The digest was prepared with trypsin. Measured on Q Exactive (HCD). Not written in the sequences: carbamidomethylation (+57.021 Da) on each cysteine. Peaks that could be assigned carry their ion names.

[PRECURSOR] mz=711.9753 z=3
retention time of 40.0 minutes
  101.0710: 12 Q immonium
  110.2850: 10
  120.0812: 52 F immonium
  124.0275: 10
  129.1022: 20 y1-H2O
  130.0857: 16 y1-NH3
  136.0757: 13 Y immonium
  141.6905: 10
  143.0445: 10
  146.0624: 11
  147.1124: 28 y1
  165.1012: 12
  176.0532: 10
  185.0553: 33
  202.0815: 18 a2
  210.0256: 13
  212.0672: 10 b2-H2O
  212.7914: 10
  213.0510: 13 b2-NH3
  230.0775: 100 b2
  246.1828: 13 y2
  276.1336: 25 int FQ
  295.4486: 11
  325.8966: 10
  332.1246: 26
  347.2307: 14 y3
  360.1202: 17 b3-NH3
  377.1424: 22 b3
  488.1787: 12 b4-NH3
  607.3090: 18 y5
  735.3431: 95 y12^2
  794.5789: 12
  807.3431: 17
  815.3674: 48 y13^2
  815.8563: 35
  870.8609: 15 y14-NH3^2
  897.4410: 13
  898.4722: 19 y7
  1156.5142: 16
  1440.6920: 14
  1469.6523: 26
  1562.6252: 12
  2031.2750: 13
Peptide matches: {"DNFQCPSEEEYKEMTVK": "firm, 99%"}
Chemical formula: C90H136N22O34S2
Intensity explained: 63%
Backbone bonds with an ion: 9 of 16
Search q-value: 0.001
Neutral mass: 2132.904 Da
Order taken from the database: D1-N2, P6-E10, Y11-K12, E13-M14